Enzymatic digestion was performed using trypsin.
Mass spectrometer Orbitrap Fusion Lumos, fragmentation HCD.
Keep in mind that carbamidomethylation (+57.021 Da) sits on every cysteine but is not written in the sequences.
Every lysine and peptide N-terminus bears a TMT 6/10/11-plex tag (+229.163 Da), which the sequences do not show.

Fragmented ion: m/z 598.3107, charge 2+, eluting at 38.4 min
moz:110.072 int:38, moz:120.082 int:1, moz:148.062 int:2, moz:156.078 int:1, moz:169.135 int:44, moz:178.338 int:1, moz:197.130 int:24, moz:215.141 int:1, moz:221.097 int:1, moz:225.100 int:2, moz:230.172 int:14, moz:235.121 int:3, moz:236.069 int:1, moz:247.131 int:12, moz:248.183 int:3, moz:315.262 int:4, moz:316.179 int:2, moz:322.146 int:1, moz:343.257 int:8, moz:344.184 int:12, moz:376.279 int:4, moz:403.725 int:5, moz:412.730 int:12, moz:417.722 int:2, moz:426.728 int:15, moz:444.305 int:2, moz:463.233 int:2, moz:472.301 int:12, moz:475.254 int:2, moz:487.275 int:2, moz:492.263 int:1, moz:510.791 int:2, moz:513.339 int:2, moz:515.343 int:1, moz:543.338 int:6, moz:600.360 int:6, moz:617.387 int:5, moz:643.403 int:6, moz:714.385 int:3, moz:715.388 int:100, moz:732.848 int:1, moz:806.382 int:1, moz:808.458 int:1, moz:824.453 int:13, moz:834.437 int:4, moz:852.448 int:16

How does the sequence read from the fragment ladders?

Given a precursor m/z of 598.3107 and a charge of 2+, the neutral mass equals 1194.607 Da.

y series, read from the C-terminus, beginning at water plus a proton (19.018):
y1 148.062: +129.044 = E
y2 247.131: +99.069 = V
y3 344.184: +97.053 = P
Going from the last y ion to the whole peptide (MH+): 851.43 = a gap, not read here

b series | from N-terminus | start H+ (1.007):
b1 343.257: +342.250 = L/I with the terminal +229.16
b2 472.301: +129.044 = E
b3 543.338: +71.037 = A
b4 600.360: +57.022 = G
b5 715.388: +115.028 = D
b6 852.448: +137.060 = H
The whole peptide (MH+ - H2O) lies 325.16 above the last b ion, matching a gap, not read here

So the match is LEAGDHPVE, and its mass works out to 1194.608 Da. Telling L from I takes more than these masses.

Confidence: 0.99
What each peak is:
m/z 148.062: y1
m/z 247.131: y2
m/z 344.184: y3
m/z 343.257: b1
m/z 472.301: b2
m/z 543.338: b3
m/z 600.360: b4
m/z 715.388: b5
m/z 852.448: b6
m/z 426.728: b6++
m/z 475.254: b7++
m/z 463.233: y4-H2O
m/z 834.437: b6-H2O
m/z 417.722: b6-H2O++
m/z 315.262: a1
m/z 444.305: a2
m/z 515.343: a3
m/z 824.453: a6
m/z 169.135: internal PV-CO
m/z 197.130: internal PV
m/z 235.121: internal HP
m/z 110.072: immonium H
m/z 230.172: cleaved tag